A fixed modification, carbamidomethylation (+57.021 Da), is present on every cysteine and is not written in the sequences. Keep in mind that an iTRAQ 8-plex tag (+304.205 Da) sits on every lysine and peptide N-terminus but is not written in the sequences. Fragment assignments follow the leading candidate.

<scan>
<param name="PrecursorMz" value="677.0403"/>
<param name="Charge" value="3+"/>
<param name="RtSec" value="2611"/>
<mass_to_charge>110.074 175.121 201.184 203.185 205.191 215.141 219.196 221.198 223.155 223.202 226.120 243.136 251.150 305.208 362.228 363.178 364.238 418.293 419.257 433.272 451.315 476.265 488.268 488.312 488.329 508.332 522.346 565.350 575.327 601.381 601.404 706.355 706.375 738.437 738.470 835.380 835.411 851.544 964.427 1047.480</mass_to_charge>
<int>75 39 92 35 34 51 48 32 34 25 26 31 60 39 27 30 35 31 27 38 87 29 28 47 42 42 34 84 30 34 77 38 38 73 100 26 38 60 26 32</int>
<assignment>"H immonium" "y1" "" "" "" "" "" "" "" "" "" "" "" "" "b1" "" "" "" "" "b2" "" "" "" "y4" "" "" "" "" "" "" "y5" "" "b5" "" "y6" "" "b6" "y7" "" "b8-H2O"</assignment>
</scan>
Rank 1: GAGTDEETLIHIIVTR, 99%
PTMs: only the fixed ones
Molecular formula: C81[13C]7H149N24[15N]O29
Calculated monoisotopic mass: 2028.1158 Da
Precursor mass error: -8.2 ppm
Intensity explained: 32%
Cleavages seen: 9 of 15
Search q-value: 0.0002
Organism: Felis catus
Measured neutral mass: 2028.099 Da
Residues whose order the peaks leave open: G3-D5, E7-L9, I13-T15

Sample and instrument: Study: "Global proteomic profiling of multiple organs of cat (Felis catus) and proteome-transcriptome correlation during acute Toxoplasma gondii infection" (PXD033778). Source species: Felis catus. Sample conditions: time: 7 days post-infection. The protein sample was treated with trypsin for digestion. Source instrument: TripleTOF 5600.